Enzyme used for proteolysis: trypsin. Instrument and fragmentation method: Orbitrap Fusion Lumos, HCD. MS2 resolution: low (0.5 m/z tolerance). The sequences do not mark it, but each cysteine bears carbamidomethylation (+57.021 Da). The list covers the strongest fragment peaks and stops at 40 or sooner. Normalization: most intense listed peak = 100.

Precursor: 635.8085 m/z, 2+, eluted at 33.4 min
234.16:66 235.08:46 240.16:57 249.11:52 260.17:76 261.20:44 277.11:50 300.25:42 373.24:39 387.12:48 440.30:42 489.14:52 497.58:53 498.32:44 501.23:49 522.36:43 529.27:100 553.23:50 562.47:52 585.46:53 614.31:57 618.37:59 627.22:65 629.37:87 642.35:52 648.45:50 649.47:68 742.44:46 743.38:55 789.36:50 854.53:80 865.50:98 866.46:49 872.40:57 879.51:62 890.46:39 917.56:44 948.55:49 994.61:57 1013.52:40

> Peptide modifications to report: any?
No, none to report.

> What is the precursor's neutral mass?
1269.602 Da, calculated as (m/z − 1.00728) × 2.

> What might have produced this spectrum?
FEDHIFTFSK - 0.99

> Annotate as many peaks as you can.
b4 = 529.27; y5 = 629.37; y2 = 234.16; precursor-H2O(2+) = 627.22; y7 = 879.51; b7-H2O = 872.40; y8 = 994.61; y9(2+) = 562.47; b5 = 642.35; a2 = 249.11; b6 = 789.36; b2 = 277.11; y6 = 742.44; y7(2+) = 440.30; b7 = 890.46

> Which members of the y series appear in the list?
y2, y5, y6, y7, y8 and y9.